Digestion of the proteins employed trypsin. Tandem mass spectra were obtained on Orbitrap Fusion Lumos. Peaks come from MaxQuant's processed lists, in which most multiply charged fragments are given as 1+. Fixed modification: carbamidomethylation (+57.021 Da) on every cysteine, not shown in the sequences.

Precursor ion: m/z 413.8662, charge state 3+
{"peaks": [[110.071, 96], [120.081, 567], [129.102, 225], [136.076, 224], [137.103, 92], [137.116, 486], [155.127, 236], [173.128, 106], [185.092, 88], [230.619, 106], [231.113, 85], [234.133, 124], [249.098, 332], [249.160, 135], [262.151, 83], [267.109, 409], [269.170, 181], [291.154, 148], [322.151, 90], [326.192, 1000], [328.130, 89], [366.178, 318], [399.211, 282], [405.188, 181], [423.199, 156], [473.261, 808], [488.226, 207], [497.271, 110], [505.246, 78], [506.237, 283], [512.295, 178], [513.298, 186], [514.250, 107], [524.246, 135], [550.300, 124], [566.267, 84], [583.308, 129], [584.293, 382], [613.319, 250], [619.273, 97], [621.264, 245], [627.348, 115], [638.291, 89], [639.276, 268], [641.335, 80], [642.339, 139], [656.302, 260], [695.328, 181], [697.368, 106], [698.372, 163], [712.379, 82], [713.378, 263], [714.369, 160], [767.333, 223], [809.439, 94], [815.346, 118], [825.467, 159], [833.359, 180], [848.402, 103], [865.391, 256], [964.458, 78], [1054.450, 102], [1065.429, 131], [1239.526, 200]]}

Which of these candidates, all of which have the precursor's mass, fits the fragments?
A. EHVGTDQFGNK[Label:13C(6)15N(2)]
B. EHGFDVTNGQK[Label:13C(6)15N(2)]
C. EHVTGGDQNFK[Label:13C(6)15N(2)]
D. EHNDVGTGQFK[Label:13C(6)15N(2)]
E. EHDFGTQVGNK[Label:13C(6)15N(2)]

(A)
Matched b and y ion counts: 10 for A, 2 for B, 4 for C, 2 for D and 5 for E.

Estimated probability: 99%
What each peak is: {"155.13": "y1", "269.17": "y2", "326.19": "y3", "473.26": "y4", "267.11": "b2", "366.18": "b3", "423.20": "b4", "524.25": "b5", "639.28": "b6", "767.33": "b7", "137.12": "y1-H2O", "584.29": "y5-NH3", "249.10": "b2-H2O", "405.19": "b4-H2O", "506.24": "b5-H2O", "621.26": "b6-H2O", "110.07": "imm. H", "120.08": "imm. F"}